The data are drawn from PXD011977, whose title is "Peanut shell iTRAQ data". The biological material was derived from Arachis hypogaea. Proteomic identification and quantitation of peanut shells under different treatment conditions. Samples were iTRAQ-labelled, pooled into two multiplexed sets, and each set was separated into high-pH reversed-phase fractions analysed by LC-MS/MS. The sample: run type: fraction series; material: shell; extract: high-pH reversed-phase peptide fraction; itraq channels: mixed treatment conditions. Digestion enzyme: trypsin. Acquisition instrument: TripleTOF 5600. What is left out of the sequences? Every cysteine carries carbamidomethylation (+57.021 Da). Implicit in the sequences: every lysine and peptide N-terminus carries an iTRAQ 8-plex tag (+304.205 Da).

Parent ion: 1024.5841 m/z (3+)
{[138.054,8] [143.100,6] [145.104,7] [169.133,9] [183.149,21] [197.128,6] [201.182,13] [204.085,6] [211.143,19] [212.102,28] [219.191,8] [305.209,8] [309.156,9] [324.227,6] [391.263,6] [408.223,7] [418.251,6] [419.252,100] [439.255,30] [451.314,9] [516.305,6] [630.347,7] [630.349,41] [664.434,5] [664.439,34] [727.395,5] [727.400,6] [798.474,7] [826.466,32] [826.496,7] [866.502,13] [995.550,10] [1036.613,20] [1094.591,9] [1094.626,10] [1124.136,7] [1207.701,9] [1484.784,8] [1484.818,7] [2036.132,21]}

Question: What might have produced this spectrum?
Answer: NPNPVPIPLIDINYLVESDGRK, 99%

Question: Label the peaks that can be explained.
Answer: 169.13 = internal-PV-28; 183.15 = internal-PI-28; 197.13 = internal-PV; 211.14 = internal-PI; 212.10 = internal-PN; 305.21 = cleaved tag; 309.16 = internal-PNP; 324.23 = internal-IPL; 391.26 = a1; 408.22 = internal-PNPV; 419.25 = b1; 439.26 = internal-PLID; 451.31 = y1; 516.31 = b2; 630.35 = b3; 664.44 = y3; 727.40 = b4; 798.47 = a5; 826.47 = b5; 866.50 = y5; 995.55 = y6; 1036.61 = b7; 1094.63 = y7; 1207.70 = y8; 1484.78 = y10; 2036.13 = y15

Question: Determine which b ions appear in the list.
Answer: b1, b2, b3, b4, b5 and b7.

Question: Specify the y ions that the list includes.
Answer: y1, y3, y5, y6, y7, y8, y10 and y15.

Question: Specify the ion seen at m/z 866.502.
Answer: m/z 866.502 is identified as y5, representing the last 5 residues (SDGRK), charge 1+.

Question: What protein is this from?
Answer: Water stress and hypersensitive response domain-containing protein (Ahy_A07g031510, A0A445C427), residues 83 to 104; it is shared, with other genes numbering 1.